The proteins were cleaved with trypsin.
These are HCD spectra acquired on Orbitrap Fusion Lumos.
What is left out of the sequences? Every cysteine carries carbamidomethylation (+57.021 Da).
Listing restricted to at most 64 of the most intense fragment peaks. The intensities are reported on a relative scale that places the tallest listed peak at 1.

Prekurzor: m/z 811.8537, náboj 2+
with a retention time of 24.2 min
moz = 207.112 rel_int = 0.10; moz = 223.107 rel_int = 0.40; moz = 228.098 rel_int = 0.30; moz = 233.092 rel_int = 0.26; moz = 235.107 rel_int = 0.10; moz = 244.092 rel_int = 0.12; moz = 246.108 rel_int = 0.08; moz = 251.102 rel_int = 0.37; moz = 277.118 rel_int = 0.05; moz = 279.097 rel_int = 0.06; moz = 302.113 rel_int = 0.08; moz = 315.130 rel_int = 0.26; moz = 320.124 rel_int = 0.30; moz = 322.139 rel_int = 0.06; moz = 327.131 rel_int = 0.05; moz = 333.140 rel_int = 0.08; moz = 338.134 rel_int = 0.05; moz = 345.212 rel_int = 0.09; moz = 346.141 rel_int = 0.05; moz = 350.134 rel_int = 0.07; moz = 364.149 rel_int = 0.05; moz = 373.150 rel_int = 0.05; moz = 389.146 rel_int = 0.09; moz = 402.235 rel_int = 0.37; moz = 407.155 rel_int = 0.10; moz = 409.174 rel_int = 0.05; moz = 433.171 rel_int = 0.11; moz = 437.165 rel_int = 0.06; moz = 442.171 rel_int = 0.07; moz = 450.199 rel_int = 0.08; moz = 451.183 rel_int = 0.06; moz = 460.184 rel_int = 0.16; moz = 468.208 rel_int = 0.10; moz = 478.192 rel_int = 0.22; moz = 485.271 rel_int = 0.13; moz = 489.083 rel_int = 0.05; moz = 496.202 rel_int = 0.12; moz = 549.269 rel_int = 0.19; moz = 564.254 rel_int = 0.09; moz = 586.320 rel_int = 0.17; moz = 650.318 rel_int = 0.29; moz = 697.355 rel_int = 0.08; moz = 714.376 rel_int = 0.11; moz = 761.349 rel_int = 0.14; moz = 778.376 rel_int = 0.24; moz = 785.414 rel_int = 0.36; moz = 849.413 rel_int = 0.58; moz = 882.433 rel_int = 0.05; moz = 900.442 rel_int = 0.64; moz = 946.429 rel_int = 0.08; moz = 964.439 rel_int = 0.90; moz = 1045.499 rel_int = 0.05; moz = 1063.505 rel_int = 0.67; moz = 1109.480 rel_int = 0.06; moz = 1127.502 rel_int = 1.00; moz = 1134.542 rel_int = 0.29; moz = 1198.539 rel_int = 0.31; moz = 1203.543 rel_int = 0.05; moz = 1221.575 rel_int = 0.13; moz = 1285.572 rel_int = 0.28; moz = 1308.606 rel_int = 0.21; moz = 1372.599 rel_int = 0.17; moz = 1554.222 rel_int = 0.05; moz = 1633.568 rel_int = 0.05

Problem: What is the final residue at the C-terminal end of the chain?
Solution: Lysine, symbol K.

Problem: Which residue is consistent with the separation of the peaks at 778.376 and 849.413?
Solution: Taking the difference yields 71.037, in agreement with alanine (A), residue mass 71.037.

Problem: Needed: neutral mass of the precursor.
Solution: The m/z less the proton mass (1.00728), all multiplied by 2, is 1621.693 Da.

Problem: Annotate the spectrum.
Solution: y3 +PTK 345.212 | y4 +G 402.235 | y5 +M[Oxidation] 549.269 | y6 +T 650.318 | y7 +Q 778.376 | y8 +A 849.413 | y9 +D 964.439 | y10 +Y 1127.502 | y10++ 564.254 | y11 +A 1198.539 | y12 +S 1285.572 | y13 +S 1372.599 | b2 +YS 251.102 | b3 +S 338.134 | b5 +SA 496.202 | y5-CH4SO 485.271 | y6-CH4SO 586.320 | y7-CH4SO 714.376 | y7-NH3 761.349 | y8-CH4SO 785.414 | y9-CH4SO 900.442 | y9-H2O 946.429 | y10-CH4SO 1063.505 | y11-CH4SO 1134.542 | y12-CH4SO 1221.575 | y13-CH4SO 1308.606 | b2-H2O 233.092 | b3-H2O 320.124 | b4-H2O 407.155 | b5-H2O 478.192 | a2 223.107 | a5 468.208 | internal AY-CO 207.112 | internal SSA-H2O 228.098 | internal AY 235.107 | internal SSA 246.108 | internal YD 279.097 | internal DAQ 315.130 | internal SAY 322.139 | internal SSSA 333.140 | internal AYD 350.134 | internal SSAY 409.174 | internal SAYD 437.165

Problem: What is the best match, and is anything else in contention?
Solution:
1. YSSSAYDAQTM[Oxidation]GPTK 99%

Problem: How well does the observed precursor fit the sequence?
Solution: The error is -0.1 ppm relative to the theoretical m/z of 811.8538.

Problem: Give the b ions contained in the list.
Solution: b2, b3 and b5.

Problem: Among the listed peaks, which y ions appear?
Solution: y3, y4, y5, y6, y7, y8, y9, y10, y11, y12 and y13.

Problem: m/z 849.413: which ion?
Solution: m/z 849.413 is due to y8, that is, the last 8 residues (AQTMGPTK), charge 1+.